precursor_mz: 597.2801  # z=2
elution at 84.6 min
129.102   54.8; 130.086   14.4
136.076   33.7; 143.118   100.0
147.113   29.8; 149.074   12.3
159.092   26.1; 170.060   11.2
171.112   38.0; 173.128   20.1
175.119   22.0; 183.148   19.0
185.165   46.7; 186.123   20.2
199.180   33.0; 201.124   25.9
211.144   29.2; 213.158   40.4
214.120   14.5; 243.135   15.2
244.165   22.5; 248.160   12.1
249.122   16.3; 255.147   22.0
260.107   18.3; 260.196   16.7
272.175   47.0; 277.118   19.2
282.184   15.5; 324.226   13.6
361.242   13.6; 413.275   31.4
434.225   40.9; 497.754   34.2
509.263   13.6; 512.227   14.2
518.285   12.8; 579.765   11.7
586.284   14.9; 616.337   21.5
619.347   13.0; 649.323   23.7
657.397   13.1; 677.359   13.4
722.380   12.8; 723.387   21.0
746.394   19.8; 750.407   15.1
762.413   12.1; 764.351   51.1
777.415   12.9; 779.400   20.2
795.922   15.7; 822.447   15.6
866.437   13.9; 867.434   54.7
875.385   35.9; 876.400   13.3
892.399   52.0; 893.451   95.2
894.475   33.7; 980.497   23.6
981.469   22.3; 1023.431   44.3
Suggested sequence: GLMQDMEELK
How sure: 0.99
Modified residues: none
Elemental formula: C49H84N12O18S2
Precursor mass error: -1.0 ppm
Cleavages seen: 7 of 9
Residues whose order the peaks leave open: G1-L2
Peak annotations:
129.102   54.8 = y1-H2O+; 130.086   14.4 = y1-NH3+
136.076   33.7 = none; 143.118   100.0 = a2+
147.113   29.8 = y1+; 149.074   12.3 = none
159.092   26.1 = none; 170.060   11.2 = none
171.112   38.0 = b2+; 173.128   20.1 = none
175.119   22.0 = none; 183.148   19.0 = none
185.165   46.7 = none; 186.123   20.2 = none
199.180   33.0 = none; 201.124   25.9 = none
211.144   29.2 = none; 213.158   40.4 = none
214.120   14.5 = none; 243.135   15.2 = none
244.165   22.5 = none; 248.160   12.1 = none
249.122   16.3 = none; 255.147   22.0 = none
260.107   18.3 = none; 260.196   16.7 = y2+
272.175   47.0 = none; 277.118   19.2 = none
282.184   15.5 = none; 324.226   13.6 = none
361.242   13.6 = none; 413.275   31.4 = none
434.225   40.9 = none; 497.754   34.2 = none
509.263   13.6 = none; 512.227   14.2 = y8++
518.285   12.8 = y4+; 579.765   11.7 = none
586.284   14.9 = none; 616.337   21.5 = none
619.347   13.0 = none; 649.323   23.7 = y5+
657.397   13.1 = none; 677.359   13.4 = none
722.380   12.8 = none; 723.387   21.0 = none
746.394   19.8 = none; 750.407   15.1 = none
762.413   12.1 = none; 764.351   51.1 = y6+
777.415   12.9 = none; 779.400   20.2 = none
795.922   15.7 = none; 822.447   15.6 = none
866.437   13.9 = none; 867.434   54.7 = none
875.385   35.9 = y7-NH3+; 876.400   13.3 = none
892.399   52.0 = y7+; 893.451   95.2 = none
894.475   33.7 = none; 980.497   23.6 = none
981.469   22.3 = none; 1023.431   44.3 = y8+

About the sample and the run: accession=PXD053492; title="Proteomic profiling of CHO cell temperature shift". Taxonomy: Cricetulus griseus. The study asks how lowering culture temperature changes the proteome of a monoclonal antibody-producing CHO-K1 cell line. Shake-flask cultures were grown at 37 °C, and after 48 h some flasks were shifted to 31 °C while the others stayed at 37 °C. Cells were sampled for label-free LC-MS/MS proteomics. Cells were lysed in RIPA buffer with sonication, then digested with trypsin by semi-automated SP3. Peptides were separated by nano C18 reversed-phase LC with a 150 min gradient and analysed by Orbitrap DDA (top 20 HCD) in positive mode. Sample conditions: strain: CHO-K1 (monoclonal antibody producing); material: cells; medium: SFM-II; treatment: temperature shift to 31 °C. The sample was digested using trypsin. Acquisition: HCD on Orbitrap Eclipse.